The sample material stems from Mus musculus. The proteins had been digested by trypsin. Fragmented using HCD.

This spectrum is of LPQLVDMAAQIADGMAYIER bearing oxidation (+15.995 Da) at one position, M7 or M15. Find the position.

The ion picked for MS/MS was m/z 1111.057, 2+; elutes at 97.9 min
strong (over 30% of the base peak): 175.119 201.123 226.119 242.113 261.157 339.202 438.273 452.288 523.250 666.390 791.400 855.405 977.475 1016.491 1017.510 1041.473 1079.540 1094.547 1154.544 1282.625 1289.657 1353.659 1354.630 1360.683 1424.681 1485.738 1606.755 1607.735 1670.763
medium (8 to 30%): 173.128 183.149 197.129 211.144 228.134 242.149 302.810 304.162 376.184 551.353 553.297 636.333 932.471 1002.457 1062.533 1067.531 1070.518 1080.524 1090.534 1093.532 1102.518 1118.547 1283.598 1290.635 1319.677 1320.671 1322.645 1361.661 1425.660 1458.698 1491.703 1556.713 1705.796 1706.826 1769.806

The modification is on M15: LPQLVDMAAQIADGM[Oxidation]AYIER. Ion evidence (y7 at 855.405, y9 at 1041.473 and y12 at 1353.659) fits M15, not M7.

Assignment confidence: 0.99
Fragment ions: 339.202 b3; 175.119 y1; 452.288 b4; 1041.473 y9; 855.405 y7; 1353.659 y12; 1606.755 y15-CH4SO; 438.273 int PQLV; 1670.763 y15; 977.475 y9-CH4SO; 1282.625 y11; 1360.683 y13-CH4SO; 1154.544 y10; 1424.681 y13; 666.390 b6; 1289.657 y12-CH4SO; 791.400 y7-CH4SO; 1102.518 prec-NH3++; 553.297 int PQLVD; 211.144 b2; 183.149 a2; 551.353 b5; 1769.806 y16; 304.162 y2